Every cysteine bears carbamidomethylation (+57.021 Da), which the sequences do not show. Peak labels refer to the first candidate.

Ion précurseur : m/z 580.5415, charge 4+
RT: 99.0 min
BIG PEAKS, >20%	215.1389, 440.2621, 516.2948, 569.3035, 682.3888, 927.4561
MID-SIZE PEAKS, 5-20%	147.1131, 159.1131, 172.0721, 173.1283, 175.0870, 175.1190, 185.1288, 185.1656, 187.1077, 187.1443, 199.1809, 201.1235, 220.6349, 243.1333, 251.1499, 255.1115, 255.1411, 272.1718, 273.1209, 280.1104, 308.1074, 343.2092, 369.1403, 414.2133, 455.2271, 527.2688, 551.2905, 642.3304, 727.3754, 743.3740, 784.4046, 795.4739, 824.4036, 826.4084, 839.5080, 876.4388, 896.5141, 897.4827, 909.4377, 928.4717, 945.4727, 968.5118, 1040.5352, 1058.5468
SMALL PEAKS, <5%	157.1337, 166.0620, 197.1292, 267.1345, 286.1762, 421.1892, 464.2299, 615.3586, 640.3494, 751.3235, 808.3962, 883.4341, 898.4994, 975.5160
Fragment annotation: none
Best candidate: none found
Neutral mass: 2318.137 Da

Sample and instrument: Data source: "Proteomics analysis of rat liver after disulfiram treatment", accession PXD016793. This sample is of Rattus norvegicus origin. Recorded for this sample: strain: Sprague-Dawley; material: liver; treatment: none (standard diet alone); dose: 0 mg/kg body weight; medium: standard diet; time: 12 weeks. The sample was digested using trypsin. Fragmentation by HCD; spectra measured on Q Exactive.